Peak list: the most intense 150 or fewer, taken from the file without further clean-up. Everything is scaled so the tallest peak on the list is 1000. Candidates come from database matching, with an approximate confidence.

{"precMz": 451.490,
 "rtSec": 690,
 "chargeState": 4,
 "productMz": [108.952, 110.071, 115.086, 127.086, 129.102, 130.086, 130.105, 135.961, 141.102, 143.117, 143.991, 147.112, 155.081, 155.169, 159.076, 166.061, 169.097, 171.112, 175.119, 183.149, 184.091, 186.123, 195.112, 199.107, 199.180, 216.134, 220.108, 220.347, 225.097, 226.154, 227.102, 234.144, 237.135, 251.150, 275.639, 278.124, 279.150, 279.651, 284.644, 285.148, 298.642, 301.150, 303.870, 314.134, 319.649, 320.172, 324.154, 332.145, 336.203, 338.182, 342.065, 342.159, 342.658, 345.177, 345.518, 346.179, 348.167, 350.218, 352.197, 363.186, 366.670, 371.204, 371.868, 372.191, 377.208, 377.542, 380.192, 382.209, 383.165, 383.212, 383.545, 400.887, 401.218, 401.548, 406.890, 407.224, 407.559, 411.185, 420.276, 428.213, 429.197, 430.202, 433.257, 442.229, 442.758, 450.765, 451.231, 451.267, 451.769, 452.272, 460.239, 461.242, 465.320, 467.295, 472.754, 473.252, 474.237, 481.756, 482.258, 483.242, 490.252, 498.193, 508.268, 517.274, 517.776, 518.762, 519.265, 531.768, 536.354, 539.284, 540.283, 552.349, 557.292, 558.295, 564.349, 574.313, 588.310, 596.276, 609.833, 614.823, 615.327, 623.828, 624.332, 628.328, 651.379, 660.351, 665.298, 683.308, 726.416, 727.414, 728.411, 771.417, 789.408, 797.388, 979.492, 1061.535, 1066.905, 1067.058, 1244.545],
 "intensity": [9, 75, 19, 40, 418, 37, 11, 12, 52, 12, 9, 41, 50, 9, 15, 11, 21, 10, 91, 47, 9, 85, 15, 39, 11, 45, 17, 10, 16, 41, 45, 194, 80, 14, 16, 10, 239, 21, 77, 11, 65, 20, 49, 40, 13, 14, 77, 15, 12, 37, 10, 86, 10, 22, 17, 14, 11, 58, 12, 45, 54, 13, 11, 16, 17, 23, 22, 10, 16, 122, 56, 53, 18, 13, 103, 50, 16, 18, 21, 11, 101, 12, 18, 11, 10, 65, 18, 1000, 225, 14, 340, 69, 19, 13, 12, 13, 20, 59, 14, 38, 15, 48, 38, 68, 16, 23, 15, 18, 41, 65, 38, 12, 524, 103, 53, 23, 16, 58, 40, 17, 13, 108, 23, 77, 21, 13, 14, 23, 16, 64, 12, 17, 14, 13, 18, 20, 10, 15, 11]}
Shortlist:
* GKDASHSPKGPLAPPESK [0.99]
Mods: none
Formula: C78H127N23O26
Calculated monoisotopic mass: 1801.9323 Da
Bond coverage: 13 of 17
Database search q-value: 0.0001
Species: Homo sapiens
Peaks accounted for: H immonium = 110.071, int(GP-CO) = 127.086, y1-H2O = 129.102, y1-NH3 = 130.086, y1-H2O isotope = 130.105, y1 = 147.112, int(GP) = 155.081, int(AS) = 159.076, b2-NH3 = 169.097, b2 = 186.123, int(PP) = 195.112, int(PE-CO) = 199.107, y2-H2O = 216.134, int(SH) = 225.097, int(PK) = 226.154, int(PE) = 227.102, y2 = 234.144, y5++ = 279.150, y5++ isotope = 279.651, b6++ = 298.642, b3 = 301.150, int(PES) = 314.134, int(PPE) = 324.154, b7++ = 342.159, b7++ isotope = 342.658, y3-H2O = 345.177, y3 = 363.186, b4 = 372.191, int(ASHS) = 383.165, int(PPES) = 411.185, y4-H2O = 442.229, y4 = 460.239, y4 isotope = 461.242, b10-H2O++ = 474.237, b10++ = 483.242, b11++ = 531.768, y5-H2O = 539.284, y5-H2O isotope = 540.283, y5 = 557.292, y5 isotope = 558.295, int(PKGPLA) = 564.349, b12++ = 588.310, b6 = 596.276, b13-H2O++ = 614.823, b13-H2O++ isotope = 615.327, b13++ = 623.828, b13++ isotope = 624.332, y6 = 628.328, b7-H2O = 665.298, b7 = 683.308

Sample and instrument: The origin of the sample is Homo sapiens. Conditions of this sample: material: right atrium biopsy; clinical group: mitral valve regurgitation; fraction: 12. Proteins were subjected to digestion with trypsin. Measured on Q Exactive (HCD).